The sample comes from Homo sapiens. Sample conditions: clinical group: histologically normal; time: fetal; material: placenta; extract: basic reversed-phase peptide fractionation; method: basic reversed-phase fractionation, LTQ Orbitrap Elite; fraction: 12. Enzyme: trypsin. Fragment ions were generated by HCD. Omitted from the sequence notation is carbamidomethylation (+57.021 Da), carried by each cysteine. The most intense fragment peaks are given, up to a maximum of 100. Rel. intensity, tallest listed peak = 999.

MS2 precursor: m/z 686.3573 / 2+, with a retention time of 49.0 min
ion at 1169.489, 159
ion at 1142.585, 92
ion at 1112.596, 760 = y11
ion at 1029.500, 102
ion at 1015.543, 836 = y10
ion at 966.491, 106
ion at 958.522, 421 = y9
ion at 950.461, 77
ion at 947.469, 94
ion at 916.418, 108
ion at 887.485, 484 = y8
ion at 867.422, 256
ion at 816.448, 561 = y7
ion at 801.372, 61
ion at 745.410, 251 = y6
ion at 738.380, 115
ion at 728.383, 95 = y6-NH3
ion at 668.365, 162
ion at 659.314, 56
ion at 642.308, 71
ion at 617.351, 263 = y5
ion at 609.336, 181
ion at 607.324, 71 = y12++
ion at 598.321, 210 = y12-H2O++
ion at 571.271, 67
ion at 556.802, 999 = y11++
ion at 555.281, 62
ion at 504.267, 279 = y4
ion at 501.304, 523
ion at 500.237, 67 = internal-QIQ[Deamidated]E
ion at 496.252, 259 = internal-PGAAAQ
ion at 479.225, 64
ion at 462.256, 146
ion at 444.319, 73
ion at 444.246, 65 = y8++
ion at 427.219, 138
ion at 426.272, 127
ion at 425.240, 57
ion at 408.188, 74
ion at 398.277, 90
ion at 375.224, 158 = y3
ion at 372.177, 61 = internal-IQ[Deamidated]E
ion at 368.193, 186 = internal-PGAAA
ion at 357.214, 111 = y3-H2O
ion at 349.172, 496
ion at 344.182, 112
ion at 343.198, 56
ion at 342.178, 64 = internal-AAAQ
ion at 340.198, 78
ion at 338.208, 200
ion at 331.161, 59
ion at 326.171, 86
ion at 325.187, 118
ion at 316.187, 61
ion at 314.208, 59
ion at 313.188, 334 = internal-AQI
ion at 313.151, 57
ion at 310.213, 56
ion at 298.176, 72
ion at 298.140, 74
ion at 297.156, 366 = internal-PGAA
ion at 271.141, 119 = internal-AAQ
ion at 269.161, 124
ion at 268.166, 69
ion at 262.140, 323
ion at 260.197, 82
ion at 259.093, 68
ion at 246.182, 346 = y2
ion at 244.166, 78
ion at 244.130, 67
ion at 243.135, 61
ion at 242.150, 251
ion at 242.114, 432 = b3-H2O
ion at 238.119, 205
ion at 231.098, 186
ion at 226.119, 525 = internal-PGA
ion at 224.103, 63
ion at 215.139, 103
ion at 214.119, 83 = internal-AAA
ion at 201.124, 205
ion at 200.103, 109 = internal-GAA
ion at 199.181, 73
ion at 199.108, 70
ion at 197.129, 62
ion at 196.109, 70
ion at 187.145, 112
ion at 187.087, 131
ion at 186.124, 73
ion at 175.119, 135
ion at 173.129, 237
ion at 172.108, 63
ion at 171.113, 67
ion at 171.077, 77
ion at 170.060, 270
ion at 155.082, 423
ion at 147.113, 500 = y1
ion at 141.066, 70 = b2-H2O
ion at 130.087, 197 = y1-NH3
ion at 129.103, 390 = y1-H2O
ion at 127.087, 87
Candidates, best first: {"ASTPGAAAQIQ[Deamidated]EVK": "99%"}
PTMs: deamidation on Q11; Calculated mass: 1370.7042 Da; Precursor error: -3.0 ppm; Intensity explained: 53%